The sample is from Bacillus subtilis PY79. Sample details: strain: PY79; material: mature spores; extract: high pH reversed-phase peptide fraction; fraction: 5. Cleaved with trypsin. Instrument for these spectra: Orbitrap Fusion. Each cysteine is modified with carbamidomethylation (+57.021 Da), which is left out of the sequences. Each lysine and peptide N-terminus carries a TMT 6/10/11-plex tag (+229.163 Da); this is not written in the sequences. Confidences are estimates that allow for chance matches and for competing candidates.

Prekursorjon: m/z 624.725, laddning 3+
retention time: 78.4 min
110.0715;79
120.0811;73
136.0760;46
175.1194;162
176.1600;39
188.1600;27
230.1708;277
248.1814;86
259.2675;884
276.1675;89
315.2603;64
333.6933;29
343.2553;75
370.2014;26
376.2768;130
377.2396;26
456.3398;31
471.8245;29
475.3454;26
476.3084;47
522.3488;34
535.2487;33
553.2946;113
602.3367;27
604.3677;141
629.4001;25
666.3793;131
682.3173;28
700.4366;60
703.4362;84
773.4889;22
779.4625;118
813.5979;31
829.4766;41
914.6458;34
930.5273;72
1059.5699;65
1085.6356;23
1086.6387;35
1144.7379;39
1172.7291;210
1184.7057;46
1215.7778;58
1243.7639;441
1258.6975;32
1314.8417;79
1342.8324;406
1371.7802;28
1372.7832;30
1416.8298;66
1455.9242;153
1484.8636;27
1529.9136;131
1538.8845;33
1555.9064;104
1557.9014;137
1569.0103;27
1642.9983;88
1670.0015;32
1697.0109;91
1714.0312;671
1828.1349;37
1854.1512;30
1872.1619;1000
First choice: LLKETEAVILER
Confidence: 99%
Molecular formula: C79[13C]8H152N18[15N]2O24
Calculated monoisotopic mass: 1871.1497 Da
Bond coverage: 11 of 11
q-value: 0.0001
Source protein: Putative competence-damage inducible protein (cinA, P46323)
Position in protein: 239-250
Neutral mass: 1871.153 Da
Peaks accounted for:
1872.16: precursor
1243.76: b7
1342.83: b8
230.17: cleaved tag
1172.73: b6
175.12: y1
1455.92: b9
1529.91: y11
1314.84: a8
343.26: b1
930.53: y8
1416.83: y10
1059.57: y9
315.26: a1
700.44: y6
1215.78: a7
829.48: y7
1144.74: a6
522.35: b5++
456.34: b2
813.60: b3
471.82: b4++
1569.01: b10
629.40: y5